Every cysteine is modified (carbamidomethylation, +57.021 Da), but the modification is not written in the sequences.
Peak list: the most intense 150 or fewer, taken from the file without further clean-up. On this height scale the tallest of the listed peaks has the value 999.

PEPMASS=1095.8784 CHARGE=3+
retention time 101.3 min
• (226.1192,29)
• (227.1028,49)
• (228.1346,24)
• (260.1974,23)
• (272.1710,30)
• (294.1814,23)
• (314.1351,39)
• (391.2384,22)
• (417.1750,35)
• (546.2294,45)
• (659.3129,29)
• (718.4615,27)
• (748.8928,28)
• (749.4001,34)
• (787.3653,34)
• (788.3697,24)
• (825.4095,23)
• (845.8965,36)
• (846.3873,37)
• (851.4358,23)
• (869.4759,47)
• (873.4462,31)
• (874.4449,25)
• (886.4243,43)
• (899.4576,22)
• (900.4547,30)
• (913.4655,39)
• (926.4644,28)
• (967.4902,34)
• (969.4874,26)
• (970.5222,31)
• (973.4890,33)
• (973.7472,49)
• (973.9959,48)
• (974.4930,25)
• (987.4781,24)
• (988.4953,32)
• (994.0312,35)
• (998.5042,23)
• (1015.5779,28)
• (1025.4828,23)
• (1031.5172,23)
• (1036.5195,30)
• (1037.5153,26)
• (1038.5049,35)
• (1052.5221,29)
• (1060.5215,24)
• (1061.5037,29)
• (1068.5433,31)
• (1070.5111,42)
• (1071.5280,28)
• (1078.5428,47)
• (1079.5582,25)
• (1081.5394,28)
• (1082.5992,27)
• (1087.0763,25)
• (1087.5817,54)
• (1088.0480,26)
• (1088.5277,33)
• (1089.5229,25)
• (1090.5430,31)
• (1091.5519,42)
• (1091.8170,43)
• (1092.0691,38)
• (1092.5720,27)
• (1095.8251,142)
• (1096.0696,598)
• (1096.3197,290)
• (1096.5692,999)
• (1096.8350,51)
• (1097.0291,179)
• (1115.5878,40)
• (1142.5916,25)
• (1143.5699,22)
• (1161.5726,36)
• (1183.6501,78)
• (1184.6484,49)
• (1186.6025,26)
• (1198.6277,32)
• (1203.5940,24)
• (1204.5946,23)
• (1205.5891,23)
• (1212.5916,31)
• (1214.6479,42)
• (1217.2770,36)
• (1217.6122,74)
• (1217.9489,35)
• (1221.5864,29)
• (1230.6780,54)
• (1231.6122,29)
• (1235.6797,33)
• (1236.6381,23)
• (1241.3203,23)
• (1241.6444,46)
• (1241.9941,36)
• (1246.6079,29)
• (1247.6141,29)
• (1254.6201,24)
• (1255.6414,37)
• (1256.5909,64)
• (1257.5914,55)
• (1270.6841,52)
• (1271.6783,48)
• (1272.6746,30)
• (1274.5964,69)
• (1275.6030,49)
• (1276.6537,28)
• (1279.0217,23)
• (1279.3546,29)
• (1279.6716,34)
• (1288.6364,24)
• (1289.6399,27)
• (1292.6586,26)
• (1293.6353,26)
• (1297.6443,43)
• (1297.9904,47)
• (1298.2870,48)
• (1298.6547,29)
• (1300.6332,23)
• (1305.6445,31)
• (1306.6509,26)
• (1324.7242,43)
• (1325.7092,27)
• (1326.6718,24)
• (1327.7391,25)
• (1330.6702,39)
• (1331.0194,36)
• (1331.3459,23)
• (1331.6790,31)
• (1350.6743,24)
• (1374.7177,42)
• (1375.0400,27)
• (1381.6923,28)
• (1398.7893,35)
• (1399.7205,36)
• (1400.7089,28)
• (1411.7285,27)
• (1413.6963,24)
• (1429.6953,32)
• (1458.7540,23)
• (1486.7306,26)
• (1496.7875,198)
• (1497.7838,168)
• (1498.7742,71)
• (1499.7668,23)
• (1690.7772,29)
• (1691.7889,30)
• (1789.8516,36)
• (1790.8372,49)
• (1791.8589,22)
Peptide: TISHFHYTTWPDFGVPESPASFLNFLFK
Match probability: 0.90
Elemental formula: C160H217N35O41 | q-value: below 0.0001 | Source protein: Tyrosine-protein phosphatase non-receptor type 2 (PTPN2, P17706) | Protein positions: 171-198
Interpreted peaks:
294.1814	y2+
314.1351	int(PES)
391.2384	y6++
748.8928	y13++
749.4001	y13++ isotope
845.8965	b14++
886.4243	b7+
900.4547	y16++
987.4781	b8+
1015.5779	y8+
1060.5215	a9+
1070.5111	b9-H2O+
1088.5277	b9+
1089.5229	b9+ isotope
1090.5430	y19-H2O++
1183.6501	y10+
1184.6484	y10+ isotope
1246.6079	a10+
1247.6141	a10+ isotope
1256.5909	b10-H2O+
1257.5914	b10-H2O+ isotope
1270.6841	y11+
1271.6783	y11+ isotope
1272.6746	y11+ 2nd isotope
1274.5964	b10+
1275.6030	b10+ isotope
1300.6332	b23-H2O++
1350.6743	y23++
1381.6923	y12-H2O+
1399.7205	y12+
1496.7875	y13+
1497.7838	y13+ isotope
1690.7772	b14+
1691.7889	b14+ isotope
1789.8516	b15+

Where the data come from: Material from Homo sapiens was analysed. The study examines how H3.3K27M oncohistones drive CREB5/ID1 expression to sustain stem-like states in diffuse intrinsic pontine glioma cells, and how CREB5 cooperates with BRG1. Flag-tag immunoprecipitation coupled with mass spectrometry was used to identify interaction partners of a Flag-tagged bait, compared with an empty-vector control. Conditions of this sample: material: anti-Flag immunoprecipitate from whole-cell lysate; extract: Flag affinity pull-down, SDS-PAGE gel bands. The digestion used trypsin. Acquisition details: instrument Q Exactive HF, fragmentation HCD.